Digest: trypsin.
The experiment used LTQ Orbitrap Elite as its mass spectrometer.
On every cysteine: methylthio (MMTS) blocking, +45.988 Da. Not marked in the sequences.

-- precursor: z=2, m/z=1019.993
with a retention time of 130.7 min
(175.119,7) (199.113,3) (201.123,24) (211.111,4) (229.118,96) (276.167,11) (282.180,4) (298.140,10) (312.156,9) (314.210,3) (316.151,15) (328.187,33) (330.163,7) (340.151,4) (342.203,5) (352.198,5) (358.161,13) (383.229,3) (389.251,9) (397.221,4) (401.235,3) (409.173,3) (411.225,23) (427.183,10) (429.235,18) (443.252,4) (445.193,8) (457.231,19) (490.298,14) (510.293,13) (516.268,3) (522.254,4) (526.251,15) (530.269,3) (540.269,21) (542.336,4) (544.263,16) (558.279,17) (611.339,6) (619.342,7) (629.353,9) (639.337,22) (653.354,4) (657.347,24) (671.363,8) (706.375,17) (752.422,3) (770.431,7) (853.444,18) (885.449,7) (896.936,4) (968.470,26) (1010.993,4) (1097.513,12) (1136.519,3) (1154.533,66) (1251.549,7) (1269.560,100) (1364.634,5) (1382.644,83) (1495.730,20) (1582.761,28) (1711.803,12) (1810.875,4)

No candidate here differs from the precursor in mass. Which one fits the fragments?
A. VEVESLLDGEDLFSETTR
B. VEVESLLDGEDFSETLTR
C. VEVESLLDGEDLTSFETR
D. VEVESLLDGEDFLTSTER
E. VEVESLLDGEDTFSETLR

It is B, VEVESLLDGEDFSETLTR. Per candidate, the matched b and y ions number 19 for A, 22 for B, 19 for C, 19 for D and 19 for E.

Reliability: 99%
What each peak is: 1269.56: y11 | 229.12: b2 | 1382.64: y12 | 1154.53: y10 | 328.19: b3 | 1582.76: y14 | 968.47: y8 | 657.35: b6 | 201.12: a2 | 639.34: b6-H2O | 1495.73: y13 | 457.23: b4 | 853.44: y7 | 429.24: a4 | 706.38: y6 | 544.26: b5 | 316.15: VES internal | 526.25: b5-H2O | 490.30: y4 | 358.16: EVE internal | 1097.51: y9 | 1711.80: y15 | 276.17: y2 | 298.14: VES-H2O internal | 389.25: y3 | 629.35: a6 | 445.19: EVES internal | 175.12: y1 | 1251.55: y11-H2O | 770.43: b7 | 619.34: y5 | 1364.63: y12-H2O | 342.20: LLD internal | 340.15: EVE-H2O internal | 443.25: ESLL internal | 1810.88: y16 | 896.94: y16-H2O++ | 211.11: b2-H2O | 1010.99: p-H2O++ | 314.21: SLL internal | 752.42: b7-H2O | 1136.52: y10-H2O | 516.27: a5